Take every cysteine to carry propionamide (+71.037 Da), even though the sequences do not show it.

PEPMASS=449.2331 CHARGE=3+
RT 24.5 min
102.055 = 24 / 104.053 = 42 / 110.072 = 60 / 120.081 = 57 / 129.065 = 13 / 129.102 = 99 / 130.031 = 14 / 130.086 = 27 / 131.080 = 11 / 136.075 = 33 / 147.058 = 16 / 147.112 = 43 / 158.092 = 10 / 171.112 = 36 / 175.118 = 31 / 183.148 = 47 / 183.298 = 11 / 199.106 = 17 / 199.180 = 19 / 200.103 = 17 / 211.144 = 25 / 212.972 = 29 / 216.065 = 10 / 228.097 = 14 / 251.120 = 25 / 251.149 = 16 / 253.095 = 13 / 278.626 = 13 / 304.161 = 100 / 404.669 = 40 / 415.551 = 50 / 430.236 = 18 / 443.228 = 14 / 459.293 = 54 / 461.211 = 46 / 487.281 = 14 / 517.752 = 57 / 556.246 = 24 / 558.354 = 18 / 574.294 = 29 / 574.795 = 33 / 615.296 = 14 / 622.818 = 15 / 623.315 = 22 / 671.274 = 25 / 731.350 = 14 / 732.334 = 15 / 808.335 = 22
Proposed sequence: TPILLHDHDER, very high
Formula: C58H92N18O19; Backbone bonds with an ion: 9 of 10; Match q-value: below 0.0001; Protein match: N-acyl-aliphatic-L-amino acid amidohydrolase (ACY1, F1MR63); Location: 385-395; Protein's organism: Bos taurus; Observed mass: 1344.677 Da
Annotation: 102.055: imm E | 110.072: imm H | 158.092: y1-NH3 | 171.112: a2 | 175.118: y1 | 199.106: b2 | 278.626: y4²⁺ | 304.161: y2 | 404.669: y6²⁺ | 415.551: y10³⁺ | 443.228: prec-H2O³⁺ | 461.211: y7²⁺ | 517.752: y8²⁺ | 556.246: y4 | 574.294: y9²⁺ | 574.795: y9²⁺ isotope | 622.818: y10²⁺ | 623.315: y10²⁺ isotope | 671.274: y5 | 808.335: y6

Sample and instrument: The sample material stems from Bos taurus. Experimental condition: strain: German Holstein; material: kidney cortex and medulla; medium: total mixed ration, 15% crude protein. Digestion enzyme: trypsin. The instrument was Q Exactive HF.